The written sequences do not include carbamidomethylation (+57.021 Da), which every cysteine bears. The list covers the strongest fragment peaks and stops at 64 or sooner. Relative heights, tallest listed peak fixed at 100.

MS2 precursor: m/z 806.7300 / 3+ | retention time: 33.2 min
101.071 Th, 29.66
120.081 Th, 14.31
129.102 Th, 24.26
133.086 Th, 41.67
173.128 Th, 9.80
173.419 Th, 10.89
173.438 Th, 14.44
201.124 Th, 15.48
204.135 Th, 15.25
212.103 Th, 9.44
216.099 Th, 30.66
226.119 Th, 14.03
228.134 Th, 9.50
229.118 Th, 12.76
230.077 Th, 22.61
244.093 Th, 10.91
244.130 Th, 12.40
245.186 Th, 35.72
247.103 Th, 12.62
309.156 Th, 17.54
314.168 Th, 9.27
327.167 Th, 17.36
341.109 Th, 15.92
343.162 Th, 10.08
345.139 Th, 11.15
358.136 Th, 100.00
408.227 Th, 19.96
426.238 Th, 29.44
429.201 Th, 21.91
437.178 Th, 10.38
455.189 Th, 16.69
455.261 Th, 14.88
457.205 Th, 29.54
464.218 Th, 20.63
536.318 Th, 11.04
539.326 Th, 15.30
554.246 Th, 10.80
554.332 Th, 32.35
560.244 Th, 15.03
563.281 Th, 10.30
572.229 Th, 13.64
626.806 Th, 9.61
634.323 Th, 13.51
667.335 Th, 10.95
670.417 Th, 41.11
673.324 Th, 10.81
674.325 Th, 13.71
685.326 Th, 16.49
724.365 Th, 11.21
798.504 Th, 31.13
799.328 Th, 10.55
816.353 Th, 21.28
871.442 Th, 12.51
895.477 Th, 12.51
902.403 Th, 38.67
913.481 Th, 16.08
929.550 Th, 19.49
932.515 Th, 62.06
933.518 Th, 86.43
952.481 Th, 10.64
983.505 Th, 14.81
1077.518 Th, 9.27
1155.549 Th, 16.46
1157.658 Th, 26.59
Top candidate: PAGNDVIGIDLGTTNSCVAVMEGK [90%]
Mods: only the fixed ones
Theoretical neutral mass: 2417.1567 Da
Error: +4.8 ppm
Explained intensity: 13%
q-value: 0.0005
What each peak is: 129.10 = y1-H2O, 204.14 = y2, 226.12 = b3, 309.16 = y6-NH3^2, 437.18 = b5-H2O, 455.19 = b5, 464.22 = y4, 563.28 = y5, 634.32 = y6, 667.34 = b7, 724.37 = b8, 952.48 = b10

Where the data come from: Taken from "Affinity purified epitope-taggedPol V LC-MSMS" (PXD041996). The sample was obtained from Arabidopsis thaliana. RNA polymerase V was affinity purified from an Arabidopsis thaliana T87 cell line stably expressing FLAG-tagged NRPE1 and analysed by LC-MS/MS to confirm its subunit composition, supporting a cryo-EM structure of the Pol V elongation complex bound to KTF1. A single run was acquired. Sample conditions: strain: T87 cell line; material: cultured cells; genotype: stably expressing 3xFLAG-10xHis-NRPE1 and GFP; extract: anti-FLAG affinity purified Pol V complex; medium: JPL3 medium. Proteolysis was carried out with trypsin. The spectra come from Q Exactive, and fragmentation was by HCD.